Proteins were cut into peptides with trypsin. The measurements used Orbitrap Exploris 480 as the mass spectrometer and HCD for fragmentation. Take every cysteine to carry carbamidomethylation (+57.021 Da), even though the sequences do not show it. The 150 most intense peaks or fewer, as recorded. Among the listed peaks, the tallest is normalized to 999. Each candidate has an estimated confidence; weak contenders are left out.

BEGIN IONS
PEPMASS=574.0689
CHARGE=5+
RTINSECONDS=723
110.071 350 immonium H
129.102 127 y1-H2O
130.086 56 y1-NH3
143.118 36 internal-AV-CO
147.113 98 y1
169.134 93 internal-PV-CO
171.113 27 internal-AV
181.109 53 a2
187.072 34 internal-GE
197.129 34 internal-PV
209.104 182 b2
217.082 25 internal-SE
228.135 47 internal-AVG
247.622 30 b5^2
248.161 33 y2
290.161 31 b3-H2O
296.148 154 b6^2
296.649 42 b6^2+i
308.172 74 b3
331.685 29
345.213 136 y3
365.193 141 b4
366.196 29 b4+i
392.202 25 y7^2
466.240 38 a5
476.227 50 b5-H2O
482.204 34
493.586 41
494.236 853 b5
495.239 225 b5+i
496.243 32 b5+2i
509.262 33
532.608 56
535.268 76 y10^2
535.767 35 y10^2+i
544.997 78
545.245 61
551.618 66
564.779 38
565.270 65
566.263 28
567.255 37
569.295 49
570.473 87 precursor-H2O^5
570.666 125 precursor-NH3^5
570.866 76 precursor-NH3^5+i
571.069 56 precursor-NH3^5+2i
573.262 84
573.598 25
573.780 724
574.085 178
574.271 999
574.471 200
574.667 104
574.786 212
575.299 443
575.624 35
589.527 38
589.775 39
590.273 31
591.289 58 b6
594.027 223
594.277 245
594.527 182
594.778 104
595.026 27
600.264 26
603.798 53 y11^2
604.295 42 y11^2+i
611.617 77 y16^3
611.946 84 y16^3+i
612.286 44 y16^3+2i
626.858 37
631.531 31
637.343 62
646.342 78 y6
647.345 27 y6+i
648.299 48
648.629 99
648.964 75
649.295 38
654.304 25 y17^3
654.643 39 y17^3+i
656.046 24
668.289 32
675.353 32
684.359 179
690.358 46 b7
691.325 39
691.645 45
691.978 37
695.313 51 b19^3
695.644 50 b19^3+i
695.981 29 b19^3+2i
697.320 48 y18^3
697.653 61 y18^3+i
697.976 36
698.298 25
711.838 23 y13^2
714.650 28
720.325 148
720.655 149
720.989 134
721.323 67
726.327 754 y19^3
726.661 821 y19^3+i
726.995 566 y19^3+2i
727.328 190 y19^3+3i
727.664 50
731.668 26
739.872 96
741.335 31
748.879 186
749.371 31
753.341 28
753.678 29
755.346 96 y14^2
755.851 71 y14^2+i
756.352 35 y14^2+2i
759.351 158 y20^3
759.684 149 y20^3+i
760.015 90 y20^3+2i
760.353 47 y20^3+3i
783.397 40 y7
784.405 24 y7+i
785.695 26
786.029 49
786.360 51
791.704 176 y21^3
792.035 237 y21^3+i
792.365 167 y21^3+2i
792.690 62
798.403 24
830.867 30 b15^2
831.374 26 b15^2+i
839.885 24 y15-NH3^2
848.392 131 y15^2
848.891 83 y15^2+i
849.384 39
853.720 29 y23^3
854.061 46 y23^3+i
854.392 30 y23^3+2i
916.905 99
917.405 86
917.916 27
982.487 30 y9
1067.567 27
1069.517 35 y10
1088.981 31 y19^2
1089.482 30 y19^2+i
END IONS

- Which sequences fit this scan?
  1. HAVGEPVSEQHWSSEHSAQHATEPTK (secure, 99%)

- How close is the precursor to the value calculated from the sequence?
  Calc. m/z 574.0686, error +0.5 ppm.

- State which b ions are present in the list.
  b2, b3, b4, b5, b6, b7, b15 and b19.

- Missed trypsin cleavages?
  Zero missed sites.